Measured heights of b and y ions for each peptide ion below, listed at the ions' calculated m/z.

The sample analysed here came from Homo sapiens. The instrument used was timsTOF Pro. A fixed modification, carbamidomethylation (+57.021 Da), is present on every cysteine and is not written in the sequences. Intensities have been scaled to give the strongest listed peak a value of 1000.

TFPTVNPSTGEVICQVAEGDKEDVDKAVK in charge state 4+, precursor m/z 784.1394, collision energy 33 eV
815.918(1000) y15^2
952.475(855) y17^2
660.335(677) b6
1230.600(613) b12
1203.622(177) y11

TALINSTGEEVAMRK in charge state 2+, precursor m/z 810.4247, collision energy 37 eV
399.260(1000) b4
286.176(984) b3
1107.546(938) y10
1020.514(877) y9
701.383(815) b7
733.403(769) y6
862.445(708) y7
919.467(708) y8
1221.589(662) y11
604.360(646) y5
1334.673(385) y12
1186.595(292) b12
1447.757(185) y13
505.292(154) y4
600.335(138) b6

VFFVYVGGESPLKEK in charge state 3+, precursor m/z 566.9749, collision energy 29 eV
653.356(1000) y12^2
472.756(821) y9^2
404.250(786) y3
415.735(762) y7^2
444.245(762) y8^2
522.290(595) y10^2
944.505(452) y9
394.213(381) b3
614.387(369) y5
887.483(345) y8
701.419(310) y6
603.822(250) y11^2
656.344(131) b5
1043.573(107) y10

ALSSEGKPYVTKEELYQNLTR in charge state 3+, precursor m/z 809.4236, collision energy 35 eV
697.867(1000) y11^2
1121.571(890) y19^2
647.344(820) y10^2
760.386(770) b14^2
503.294(660) y4
1078.055(610) y18^2
631.352(590) y5
877.460(540) y14^2
794.416(500) y6
941.507(480) y15^2
631.343(470) b12^2
695.864(460) b13^2
933.468(450) b9
359.193(440) b4
1032.536(410) b10
488.235(370) b5
962.489(360) b17^2
816.928(340) b15^2
1293.680(280) y10
545.257(240) b6
907.500(240) y7
1165.585(220) y9
673.352(200) b7
1394.727(190) y11
1133.584(120) b11
1034.539(100) y17^2
1036.542(100) y8
970.018(90) y16^2

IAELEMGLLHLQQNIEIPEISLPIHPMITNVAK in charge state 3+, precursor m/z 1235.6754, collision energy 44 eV
873.486(1000) y8
1220.682(875) y11
857.444(812) b8
1010.545(688) y9
937.034(656) y17^2

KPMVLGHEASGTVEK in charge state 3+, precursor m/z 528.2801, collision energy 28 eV
620.325(1000) y6
613.822(969) y12^2
569.348(835) b5
479.235(825) y9^2
727.869(732) y14^2
564.288(722) y11^2
604.808(619) b12^2
276.155(587) y2
507.746(546) y10^2
1014.485(546) y10
691.362(443) y7
626.369(412) b6
446.739(351) b8^2
763.428(351) b7
533.293(330) y5
820.405(186) y8
1127.569(93) y11

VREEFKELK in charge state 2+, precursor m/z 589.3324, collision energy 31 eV
922.488(1000) y7
1031.552(844) b8
514.262(667) b4
789.425(589) b6
918.468(556) b7
664.403(444) y5
661.330(256) b5

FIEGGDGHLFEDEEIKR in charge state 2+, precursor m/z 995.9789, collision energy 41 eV
926.437(1000) b9
1065.521(930) y8
674.383(744) y5
619.272(698) b6
1575.660(558) b14
504.245(535) b5
1372.686(512) y11
813.353(488) b8
1202.548(488) b11
789.410(419) y6
1487.713(209) y12

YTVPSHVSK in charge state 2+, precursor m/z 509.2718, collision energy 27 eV
854.473(1000) y8
654.357(948) y6
753.425(831) y7
871.431(610) b8
557.304(428) y5
470.272(156) y4

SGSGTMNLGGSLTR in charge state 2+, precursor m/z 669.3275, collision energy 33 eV
590.326(1000) y6
703.410(393) y7
533.304(384) y5
390.162(375) b5
748.329(306) b8
521.202(297) b6
817.453(288) y8
635.245(249) b7
276.167(210) y2
389.251(205) y3
1106.562(179) y11
948.493(153) y9
476.283(144) y4
1049.541(144) y10

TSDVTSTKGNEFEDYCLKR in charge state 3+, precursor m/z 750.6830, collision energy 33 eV
1031.481(1000) y17^2
304.114(919) b3
873.909(778) y14^2
739.392(525) y5
973.967(515) y16^2
492.234(465) y7^2
576.329(354) y4
924.433(354) y15^2
1430.637(212) y11
1558.732(121) y12
403.182(101) b4
877.426(91) b9

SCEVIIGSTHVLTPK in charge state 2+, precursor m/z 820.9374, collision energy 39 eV
476.181(1000) b4
589.265(578) b5
377.113(371) b3
1165.694(371) y11
248.070(240) b2
759.371(219) b7
947.450(215) b9
795.472(203) y7
345.213(190) y3
702.349(186) b6
939.526(169) y9
557.366(160) y5
1264.762(152) y12
694.425(148) y6
1183.578(105) b11
1052.610(93) y10
458.297(89) y4
882.504(89) y8
244.166(84) y2
1397.709(42) b13
1296.662(38) b12
1393.805(38) y13

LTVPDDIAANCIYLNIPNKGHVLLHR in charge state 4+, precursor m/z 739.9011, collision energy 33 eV
837.484(1000) y14^2
754.398(633) b7
1102.099(633) y19^2
585.846(589) y10^2
1031.062(500) y17^2
425.262(433) y3
1066.581(411) y18^2
637.414(322) y5
1170.685(289) y10
699.410(278) y12^2
825.435(278) b8
894.026(278) y15^2
755.952(267) y13^2
1283.770(211) y11
1273.668(133) y22^2
641.314(100) b6

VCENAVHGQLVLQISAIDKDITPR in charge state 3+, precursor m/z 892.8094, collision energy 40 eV
678.878(1000) y12^2
660.840(984) b12^2
514.790(873) y9^2
558.306(778) y10^2
574.229(683) b5
1209.161(603) y22^2
1115.605(508) y10
844.452(381) y7
1228.690(381) y11
1207.589(175) b11